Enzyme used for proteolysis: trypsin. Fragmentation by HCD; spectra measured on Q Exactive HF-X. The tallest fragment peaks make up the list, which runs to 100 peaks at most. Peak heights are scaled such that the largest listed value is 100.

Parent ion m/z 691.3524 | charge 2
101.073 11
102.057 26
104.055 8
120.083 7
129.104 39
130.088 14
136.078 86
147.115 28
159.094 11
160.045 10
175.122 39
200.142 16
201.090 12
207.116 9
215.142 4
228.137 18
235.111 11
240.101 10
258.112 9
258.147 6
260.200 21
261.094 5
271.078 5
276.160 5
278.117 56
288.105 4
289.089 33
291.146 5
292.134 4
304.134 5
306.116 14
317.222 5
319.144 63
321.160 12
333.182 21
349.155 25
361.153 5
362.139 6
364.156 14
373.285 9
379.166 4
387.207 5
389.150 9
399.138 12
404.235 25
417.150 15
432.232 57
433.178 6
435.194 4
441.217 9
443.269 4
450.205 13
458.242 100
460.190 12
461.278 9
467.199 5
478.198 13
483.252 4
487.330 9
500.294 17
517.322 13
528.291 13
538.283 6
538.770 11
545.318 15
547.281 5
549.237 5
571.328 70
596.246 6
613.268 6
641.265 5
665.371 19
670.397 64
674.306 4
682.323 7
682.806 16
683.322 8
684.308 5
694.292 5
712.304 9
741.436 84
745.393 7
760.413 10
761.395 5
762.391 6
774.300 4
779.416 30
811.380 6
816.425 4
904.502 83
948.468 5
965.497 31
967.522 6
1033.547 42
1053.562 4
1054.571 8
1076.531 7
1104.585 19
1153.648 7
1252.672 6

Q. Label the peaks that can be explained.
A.
| m/z | ion |
|---|---|
| 102.057 | E immonium |
| 136.078 | Y immonium |
| 175.122 | y1 |
| 201.090 | int AE |
| 207.116 | int YA-CO |
| 235.111 | int YA |
| 278.117 | b3 |
| 292.134 | int GYA |
| 321.160 | a4 |
| 349.155 | b4 |
| 364.156 | int YAE |
| 435.194 | int AEYA |
| 441.217 | y4-NH3 |
| 450.205 | a5 |
| 458.242 | y4 |
| 460.190 | b5-H2O |
| 478.198 | b5 |
| 571.328 | y5 |
| 613.268 | a6 |
| 641.265 | b6 |
| 670.397 | y6 |
| 684.308 | a7 |
| 694.292 | b7-H2O |
| 712.304 | b7 |
| 741.436 | y7 |
| 811.380 | b8 |
| 904.502 | y8 |
| 1033.547 | y9 |
| 1104.585 | y10 |

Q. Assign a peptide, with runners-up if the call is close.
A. GGYAEYAVLPADR, confident, 99%

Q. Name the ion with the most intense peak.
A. What appears at m/z 458.242 is y4, namely the last 4 residues (PADR), charge 1+.

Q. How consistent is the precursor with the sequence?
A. The theoretical m/z is 691.3410, which gives an error of +16.5 ppm.